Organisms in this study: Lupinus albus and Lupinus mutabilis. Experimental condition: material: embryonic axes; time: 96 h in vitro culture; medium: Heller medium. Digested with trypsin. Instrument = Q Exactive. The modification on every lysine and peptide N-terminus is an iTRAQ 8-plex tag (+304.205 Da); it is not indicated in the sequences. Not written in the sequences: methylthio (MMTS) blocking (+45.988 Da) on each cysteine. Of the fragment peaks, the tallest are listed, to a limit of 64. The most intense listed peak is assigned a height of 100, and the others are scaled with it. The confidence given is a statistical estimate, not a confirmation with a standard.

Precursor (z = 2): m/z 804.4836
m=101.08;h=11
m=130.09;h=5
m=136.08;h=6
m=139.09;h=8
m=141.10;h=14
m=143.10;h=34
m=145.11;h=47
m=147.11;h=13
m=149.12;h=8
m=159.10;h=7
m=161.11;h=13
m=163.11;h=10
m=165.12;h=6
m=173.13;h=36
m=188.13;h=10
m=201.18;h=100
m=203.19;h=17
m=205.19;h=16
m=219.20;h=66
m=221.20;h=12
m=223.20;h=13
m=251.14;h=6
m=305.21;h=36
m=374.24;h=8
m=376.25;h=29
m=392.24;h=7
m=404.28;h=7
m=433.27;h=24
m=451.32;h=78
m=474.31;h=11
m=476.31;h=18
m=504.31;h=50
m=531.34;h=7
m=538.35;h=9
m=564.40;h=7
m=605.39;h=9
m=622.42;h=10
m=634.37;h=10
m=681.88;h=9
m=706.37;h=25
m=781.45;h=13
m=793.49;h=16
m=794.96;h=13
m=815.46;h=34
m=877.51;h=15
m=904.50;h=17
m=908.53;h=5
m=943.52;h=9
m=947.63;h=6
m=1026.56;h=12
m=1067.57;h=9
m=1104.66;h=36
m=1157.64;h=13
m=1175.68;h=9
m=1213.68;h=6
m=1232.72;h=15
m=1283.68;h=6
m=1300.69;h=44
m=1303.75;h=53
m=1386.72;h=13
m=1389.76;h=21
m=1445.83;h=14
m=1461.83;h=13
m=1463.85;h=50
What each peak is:
- 451.32: y1
- 504.31: b3
- 1104.66: y7
- 305.21: intact tag
- 815.46: b6
- 376.25: b1
- 433.27: b2
- 476.31: a3
- 793.49: y4
- 1232.72: y9
- 1157.64: b9
- 1026.56: b8-H2O
- 1175.68: y8
- 943.52: b7
- 564.40: y2
- 908.53: y5
Rank 1: AGAPVDQTIK - very high, 99%
Mods: only the fixed ones
Elemental formula: C57[13C]14H122N18[15N]2O21
Precursor error: +1.4 ppm
Intensity explained: 31%
Backbone bonds with an ion: 8 of 9
Measured neutral mass: 1606.953 Da
Further peaks fit a co-eluting peptide: SGEQVVYSK (2+), giving y2 538.35, b4 706.37, b6 904.50, b7 1067.57, y8 1213.68